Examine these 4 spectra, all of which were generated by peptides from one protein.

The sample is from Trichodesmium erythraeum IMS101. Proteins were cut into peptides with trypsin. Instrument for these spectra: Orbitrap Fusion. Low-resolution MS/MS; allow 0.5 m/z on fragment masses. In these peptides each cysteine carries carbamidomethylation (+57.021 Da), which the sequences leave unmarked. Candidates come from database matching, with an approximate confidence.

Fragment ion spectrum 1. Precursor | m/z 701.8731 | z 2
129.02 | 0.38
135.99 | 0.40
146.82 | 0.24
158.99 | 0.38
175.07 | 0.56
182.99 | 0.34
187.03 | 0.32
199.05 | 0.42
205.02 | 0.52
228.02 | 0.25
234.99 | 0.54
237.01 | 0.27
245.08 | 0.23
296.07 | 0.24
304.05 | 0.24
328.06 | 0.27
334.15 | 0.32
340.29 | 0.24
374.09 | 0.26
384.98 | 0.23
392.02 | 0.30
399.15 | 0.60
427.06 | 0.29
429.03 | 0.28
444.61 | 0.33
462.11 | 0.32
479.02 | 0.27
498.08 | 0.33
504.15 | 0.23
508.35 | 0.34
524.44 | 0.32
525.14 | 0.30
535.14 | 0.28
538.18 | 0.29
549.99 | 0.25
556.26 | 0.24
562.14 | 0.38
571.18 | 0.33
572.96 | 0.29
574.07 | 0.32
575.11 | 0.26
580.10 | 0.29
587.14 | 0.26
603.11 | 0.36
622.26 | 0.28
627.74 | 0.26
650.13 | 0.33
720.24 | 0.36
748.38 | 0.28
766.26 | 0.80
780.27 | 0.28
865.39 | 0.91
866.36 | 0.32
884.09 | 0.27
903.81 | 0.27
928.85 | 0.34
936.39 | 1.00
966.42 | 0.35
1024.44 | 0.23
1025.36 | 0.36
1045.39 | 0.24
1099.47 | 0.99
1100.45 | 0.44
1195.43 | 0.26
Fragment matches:
immonium Y 135.99
y1 175.07
b2-H2O 187.03
b2 205.02
y2-NH3 245.08
b3 304.05
y4 or b5 538.18
b7-H2O or y6-H2O 748.38
y6 or b7 766.26
y7 865.39
y7 iso1 866.36
y8 936.39
y9 1099.47
y9 iso1 1100.45
Possible identities:
- FGVYAVEVYLSR (confidence 99%)

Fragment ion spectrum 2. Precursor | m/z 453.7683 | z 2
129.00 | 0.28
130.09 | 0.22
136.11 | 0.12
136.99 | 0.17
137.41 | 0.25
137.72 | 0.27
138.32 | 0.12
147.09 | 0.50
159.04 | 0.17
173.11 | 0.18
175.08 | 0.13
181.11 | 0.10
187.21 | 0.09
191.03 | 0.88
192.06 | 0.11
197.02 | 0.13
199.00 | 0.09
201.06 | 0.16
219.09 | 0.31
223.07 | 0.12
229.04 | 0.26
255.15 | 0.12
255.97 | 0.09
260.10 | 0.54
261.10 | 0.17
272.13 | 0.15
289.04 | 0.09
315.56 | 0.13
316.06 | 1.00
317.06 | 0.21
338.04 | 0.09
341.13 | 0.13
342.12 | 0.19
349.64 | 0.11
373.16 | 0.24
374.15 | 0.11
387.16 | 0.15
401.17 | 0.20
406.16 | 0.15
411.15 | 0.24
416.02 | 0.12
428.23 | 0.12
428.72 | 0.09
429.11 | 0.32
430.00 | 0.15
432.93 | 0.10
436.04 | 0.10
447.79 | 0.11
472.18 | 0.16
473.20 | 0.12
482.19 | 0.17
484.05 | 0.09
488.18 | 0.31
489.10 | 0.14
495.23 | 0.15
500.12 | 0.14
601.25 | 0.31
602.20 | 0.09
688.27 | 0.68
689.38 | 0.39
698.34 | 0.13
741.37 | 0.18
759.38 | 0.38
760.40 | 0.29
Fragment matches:
y1-H2O 129.00
y1 147.09
a2 191.03
b2-H2O 201.06
b2 219.09
y2 260.10
y3 373.16
b4-H2O 401.17
y4 488.18
y4 iso1 489.10
y5 601.25
y5 iso1 602.20
y6 688.27
y6 iso1 689.38
y7 759.38
Possible identities:
- FASLDLLK (confidence 99%)

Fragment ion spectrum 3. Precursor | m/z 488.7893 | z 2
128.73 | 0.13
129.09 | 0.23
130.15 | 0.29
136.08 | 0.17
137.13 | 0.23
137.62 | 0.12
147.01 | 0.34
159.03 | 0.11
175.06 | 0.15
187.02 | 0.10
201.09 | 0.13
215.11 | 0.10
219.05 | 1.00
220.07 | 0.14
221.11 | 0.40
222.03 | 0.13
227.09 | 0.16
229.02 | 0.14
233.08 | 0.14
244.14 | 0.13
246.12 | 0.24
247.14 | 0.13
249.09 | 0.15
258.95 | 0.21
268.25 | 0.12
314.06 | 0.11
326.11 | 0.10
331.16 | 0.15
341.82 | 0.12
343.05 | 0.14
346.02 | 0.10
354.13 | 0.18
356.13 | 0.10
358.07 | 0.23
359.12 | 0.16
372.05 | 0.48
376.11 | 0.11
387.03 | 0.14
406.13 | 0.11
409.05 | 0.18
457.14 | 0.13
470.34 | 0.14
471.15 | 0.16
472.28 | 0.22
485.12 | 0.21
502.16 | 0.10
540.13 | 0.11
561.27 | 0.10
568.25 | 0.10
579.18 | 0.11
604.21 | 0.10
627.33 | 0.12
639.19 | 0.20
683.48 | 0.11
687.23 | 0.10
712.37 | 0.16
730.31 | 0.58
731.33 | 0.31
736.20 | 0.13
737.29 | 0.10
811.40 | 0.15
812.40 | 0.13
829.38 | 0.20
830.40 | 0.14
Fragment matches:
y1 147.01
a2 219.05
b2-H2O 229.02
y2 246.12
b3-H2O 358.07
b3 376.11
y4 472.28
y6-H2O 712.37
y6 730.31
y7-H2O 811.40
y7 829.38
Possible identities:
- FVEEILVK (confidence 99%)

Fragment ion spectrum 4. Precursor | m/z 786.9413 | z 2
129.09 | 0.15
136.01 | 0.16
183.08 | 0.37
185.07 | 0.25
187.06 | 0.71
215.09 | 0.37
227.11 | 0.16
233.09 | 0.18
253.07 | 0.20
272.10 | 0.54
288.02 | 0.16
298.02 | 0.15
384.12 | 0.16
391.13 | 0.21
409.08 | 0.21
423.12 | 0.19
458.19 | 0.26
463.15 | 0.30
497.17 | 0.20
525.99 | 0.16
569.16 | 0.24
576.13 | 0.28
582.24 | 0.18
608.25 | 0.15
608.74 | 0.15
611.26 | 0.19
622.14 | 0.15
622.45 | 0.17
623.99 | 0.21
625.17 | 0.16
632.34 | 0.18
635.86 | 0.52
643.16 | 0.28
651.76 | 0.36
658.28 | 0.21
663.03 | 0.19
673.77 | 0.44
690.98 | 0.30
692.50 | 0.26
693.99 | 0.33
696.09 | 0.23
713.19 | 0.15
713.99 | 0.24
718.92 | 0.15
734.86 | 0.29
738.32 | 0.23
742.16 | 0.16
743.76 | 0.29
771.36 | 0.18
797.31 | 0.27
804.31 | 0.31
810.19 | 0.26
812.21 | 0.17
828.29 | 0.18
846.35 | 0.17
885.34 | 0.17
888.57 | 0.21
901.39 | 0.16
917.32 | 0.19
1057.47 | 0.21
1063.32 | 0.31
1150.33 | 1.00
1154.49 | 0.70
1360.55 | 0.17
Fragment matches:
y1-H2O 129.09
a2 187.06
b2 215.09
b3 272.10
a4 391.13
y12++ 651.76
y6 658.28
y7 771.36
y8 885.34
y10 1057.47
y11 1154.49
Possible identities:
- TLGFPTANLQLAAQK (confidence 99%)

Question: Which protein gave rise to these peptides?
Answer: Bifunctional riboflavin kinase/FMN adenylyltransferase (Tery_1864, Q114F4).

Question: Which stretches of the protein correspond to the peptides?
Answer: FVEEILVK (151-158), TLGFPTANLQLAAQK (249-263), FGVYAVEVYLSR (268-279), FASLDLLK (342-349).

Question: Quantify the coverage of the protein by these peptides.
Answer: In residues: 43 of 368, or 12%.